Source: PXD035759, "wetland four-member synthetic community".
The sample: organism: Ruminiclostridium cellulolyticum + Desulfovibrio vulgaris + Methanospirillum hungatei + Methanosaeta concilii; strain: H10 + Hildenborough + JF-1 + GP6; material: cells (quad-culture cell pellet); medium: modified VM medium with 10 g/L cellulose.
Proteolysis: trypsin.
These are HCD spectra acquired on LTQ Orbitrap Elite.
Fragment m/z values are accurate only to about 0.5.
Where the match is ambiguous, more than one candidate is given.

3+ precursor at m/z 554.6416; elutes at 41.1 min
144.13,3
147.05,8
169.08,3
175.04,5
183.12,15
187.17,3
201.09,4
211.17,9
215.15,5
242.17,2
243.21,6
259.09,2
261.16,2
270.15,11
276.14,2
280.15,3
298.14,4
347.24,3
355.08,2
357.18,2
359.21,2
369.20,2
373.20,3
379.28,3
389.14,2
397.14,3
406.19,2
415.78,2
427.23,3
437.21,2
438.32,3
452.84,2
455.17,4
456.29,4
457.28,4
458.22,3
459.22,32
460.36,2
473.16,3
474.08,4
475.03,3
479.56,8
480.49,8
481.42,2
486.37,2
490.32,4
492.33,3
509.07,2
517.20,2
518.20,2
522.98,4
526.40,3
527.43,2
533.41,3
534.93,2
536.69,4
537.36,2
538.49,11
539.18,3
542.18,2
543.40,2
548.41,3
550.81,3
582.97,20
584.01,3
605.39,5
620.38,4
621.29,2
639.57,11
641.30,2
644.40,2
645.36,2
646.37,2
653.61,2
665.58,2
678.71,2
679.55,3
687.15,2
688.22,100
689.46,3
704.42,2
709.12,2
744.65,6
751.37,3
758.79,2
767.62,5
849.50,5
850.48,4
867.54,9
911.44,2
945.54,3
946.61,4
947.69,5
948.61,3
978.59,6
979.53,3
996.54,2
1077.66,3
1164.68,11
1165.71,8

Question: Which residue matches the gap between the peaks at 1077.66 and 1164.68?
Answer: The spacing comes out at 87.02. That corresponds to serine (S), residue mass 87.03.

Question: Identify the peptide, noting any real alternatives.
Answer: SSIPISVEGFKQLEK
Certainty: 99%

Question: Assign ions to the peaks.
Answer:
mz,ion
276.14,y(2)
645.36,y(5)
849.50,y(7)
978.59,y(8)
1077.66,y(9)
1164.68,y(10)
582.97,y(10)++
639.57,y(11)++
688.22,y(12)++
459.22,y(12)+++
175.04,b(2)
270.15,b(3)-H2O
979.53,y(8) isotope
1165.71,y(10) isotope

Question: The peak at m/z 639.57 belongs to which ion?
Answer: For m/z 639.57, the assignment is y(11)++: the last 11 residues (ISVEGFKQLEK), charge 2+.

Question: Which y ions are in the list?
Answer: y2, y5, y7, y8, y9, y10, y11 and y12.

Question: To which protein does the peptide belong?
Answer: Transcription elongation factor GreA (greA, Q725M4, Nitratidesulfovibrio vulgaris), residues 2 to 16.